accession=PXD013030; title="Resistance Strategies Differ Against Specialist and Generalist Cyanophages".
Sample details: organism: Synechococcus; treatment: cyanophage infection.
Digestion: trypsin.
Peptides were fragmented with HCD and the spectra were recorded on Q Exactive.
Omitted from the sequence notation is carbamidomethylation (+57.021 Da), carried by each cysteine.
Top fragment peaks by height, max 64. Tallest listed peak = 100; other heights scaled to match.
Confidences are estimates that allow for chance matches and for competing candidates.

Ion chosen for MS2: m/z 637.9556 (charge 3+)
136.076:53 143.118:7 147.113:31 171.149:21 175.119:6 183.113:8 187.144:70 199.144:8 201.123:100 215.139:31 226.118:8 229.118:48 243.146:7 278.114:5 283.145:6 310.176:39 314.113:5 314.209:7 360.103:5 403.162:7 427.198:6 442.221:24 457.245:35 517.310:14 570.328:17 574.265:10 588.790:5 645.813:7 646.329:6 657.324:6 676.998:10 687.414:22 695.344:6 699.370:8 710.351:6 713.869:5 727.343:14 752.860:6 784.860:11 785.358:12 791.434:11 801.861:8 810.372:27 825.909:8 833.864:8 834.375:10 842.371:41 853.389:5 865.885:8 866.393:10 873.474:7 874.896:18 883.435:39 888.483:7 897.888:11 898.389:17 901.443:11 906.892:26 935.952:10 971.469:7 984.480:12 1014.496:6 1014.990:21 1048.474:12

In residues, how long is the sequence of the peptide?
14 residues long.

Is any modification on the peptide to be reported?
Reportable modification: yes; oxidation on M8 and oxidation on W9.

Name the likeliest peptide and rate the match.
1. VEDDYNKM(+15.99)W(+15.99)EIFYK (confidence 0.90)

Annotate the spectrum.
136.076 -> Imm-Y | 147.113 -> y1 | 201.123 -> a2 | 229.118 -> b2 | 243.146 -> internal-NK | 278.114 -> internal-YN | 310.176 -> y2 | 360.103 -> internal-EDD | 442.221 -> y6-H2O++ | 457.245 -> y3 | 570.328 -> y4 | 588.790 -> y8++ | 645.813 -> y9++ | 695.344 -> y10-CH4SO++ | 699.370 -> y5 | 727.343 -> y10++ | 752.860 -> y11-CH4SO++ | 784.860 -> y11++ | 785.358 -> y11++ iso1 | 810.372 -> y12-CH4SO++ | 833.864 -> y12-NH3++ | 842.371 -> y12++ | 874.896 -> y13-CH4SO++ | 883.435 -> y6-H2O | 897.888 -> y13-H2O++ | 898.389 -> y13-H2O++ iso1 | 901.443 -> y6 | 906.892 -> y13++ | 984.480 -> y7-CH4SO | 1048.474 -> y7

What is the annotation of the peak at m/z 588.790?
You are looking at y8++ at m/z 588.790, which corresponds to the last 8 residues (KMWEIFYK), charge 2+.